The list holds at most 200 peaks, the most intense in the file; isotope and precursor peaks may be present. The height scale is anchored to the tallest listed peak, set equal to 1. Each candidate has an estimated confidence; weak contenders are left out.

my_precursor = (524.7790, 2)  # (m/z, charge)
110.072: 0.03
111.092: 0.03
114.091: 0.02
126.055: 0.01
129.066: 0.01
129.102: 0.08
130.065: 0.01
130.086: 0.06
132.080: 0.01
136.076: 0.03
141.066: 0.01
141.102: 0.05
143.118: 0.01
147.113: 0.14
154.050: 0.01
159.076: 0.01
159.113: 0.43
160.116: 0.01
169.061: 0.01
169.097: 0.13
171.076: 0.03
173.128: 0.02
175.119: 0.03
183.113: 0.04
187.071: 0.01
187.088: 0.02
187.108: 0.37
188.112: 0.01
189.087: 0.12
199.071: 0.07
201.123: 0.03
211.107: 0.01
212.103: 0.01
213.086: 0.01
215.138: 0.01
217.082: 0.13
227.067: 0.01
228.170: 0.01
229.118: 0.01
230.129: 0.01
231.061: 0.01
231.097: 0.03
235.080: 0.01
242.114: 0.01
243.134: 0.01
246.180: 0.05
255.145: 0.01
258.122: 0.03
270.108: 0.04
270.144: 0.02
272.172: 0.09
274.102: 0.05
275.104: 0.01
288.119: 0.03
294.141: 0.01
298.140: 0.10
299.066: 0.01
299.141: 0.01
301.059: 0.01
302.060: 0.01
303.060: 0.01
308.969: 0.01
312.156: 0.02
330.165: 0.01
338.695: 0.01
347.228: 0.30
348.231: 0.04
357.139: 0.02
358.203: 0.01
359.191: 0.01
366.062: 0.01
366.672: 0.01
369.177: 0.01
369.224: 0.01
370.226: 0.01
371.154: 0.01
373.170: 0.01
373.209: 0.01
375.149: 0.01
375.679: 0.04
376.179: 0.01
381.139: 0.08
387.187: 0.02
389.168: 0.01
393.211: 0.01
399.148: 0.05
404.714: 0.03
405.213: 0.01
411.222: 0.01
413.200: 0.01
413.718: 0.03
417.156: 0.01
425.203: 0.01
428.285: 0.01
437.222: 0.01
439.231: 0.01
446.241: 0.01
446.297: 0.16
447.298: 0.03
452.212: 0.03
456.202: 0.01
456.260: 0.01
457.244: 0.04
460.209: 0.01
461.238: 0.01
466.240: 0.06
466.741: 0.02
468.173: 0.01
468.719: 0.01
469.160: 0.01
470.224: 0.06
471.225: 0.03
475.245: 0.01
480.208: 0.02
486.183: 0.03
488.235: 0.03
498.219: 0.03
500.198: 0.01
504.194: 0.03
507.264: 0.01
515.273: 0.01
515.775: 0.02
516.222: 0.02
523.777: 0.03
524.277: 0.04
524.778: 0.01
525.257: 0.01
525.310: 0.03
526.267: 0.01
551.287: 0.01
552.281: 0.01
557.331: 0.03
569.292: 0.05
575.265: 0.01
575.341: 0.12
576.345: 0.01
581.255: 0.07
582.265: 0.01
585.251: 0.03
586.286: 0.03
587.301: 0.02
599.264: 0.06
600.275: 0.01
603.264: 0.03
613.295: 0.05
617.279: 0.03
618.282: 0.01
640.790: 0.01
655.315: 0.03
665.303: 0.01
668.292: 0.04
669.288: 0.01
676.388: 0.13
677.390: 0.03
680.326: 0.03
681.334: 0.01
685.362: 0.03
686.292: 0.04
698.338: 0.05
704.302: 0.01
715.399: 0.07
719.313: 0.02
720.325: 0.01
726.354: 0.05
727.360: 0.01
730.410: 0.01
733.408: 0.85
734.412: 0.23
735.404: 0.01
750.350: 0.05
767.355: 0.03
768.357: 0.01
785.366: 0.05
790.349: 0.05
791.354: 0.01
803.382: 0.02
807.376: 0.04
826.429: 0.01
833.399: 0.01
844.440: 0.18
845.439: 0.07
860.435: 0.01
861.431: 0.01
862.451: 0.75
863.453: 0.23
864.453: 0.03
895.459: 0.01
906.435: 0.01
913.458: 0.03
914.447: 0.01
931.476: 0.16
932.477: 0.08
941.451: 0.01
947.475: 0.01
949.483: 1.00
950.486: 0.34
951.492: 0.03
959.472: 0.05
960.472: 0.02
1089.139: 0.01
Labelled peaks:
147.113 y1
246.180 y2
347.228 y3
446.297 y4
575.341 y5
676.388 y6
338.695 y6²⁺
733.408 y7
862.451 y8
949.483 y9
475.245 y9²⁺
187.108 b2
373.170 b4
603.264 b6
803.382 b8
129.102 y1-H2O
130.086 y1-NH3
228.170 y2-H2O
428.285 y4-H2O
557.331 y5-H2O
715.399 y7-H2O
358.203 y7-H2O²⁺
844.440 y8-H2O
931.476 y9-H2O
466.240 y9-H2O²⁺
169.097 b2-H2O
298.140 b3-H2O
585.251 b6-H2O
785.366 b8-H2O
159.113 a2
575.265 a6
515.775 precursor-H2O²⁺
524.778 precursor²⁺
141.066 internal GT-H2O
159.076 internal GT
169.061 internal EG-H2O
173.128 internal VT-CO
183.113 internal VT-H2O
187.071 internal EG
189.087 internal SE-CO
199.071 internal SE-H2O
201.123 internal VT
211.107 internal EV-H2O
213.086 internal TE-H2O
217.082 internal SE
229.118 internal EV
231.097 internal TE
270.108 internal EGT-H2O
274.102 internal SEG
288.119 internal EGT
312.156 internal TEV-H2O
330.165 internal TEV
375.149 internal SEGT
387.187 internal GTEV
160.116 a2 M+1
188.112 b2 M+1
275.104 internal SEG M+1
299.141 b3-H2O M+1
348.231 y3 M+1
447.298 y4 M+1
466.741 y9-H2O²⁺ M+1
576.345 y5 M+1
677.390 y6 M+1
734.412 y7 M+1
845.439 y8-H2O M+1
863.453 y8 M+1
864.453 y8 M+2
932.477 y9-H2O M+1
950.486 y9 M+1
951.492 y9 M+2
Leading candidate: VSEGTEVTVK (secure, 99%)
Molecular formula: C44H77N11O18
Calculated mass: 1047.5448 Da
Intensity explained: 74%
Cleavages seen: 9 of 9
Protein match: Intercellular adhesion molecule 1 (ICAM1, P05362)
Neutral mass: 1047.543 Da

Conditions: Organism(s): Homo sapiens. Fragmentation: HCD.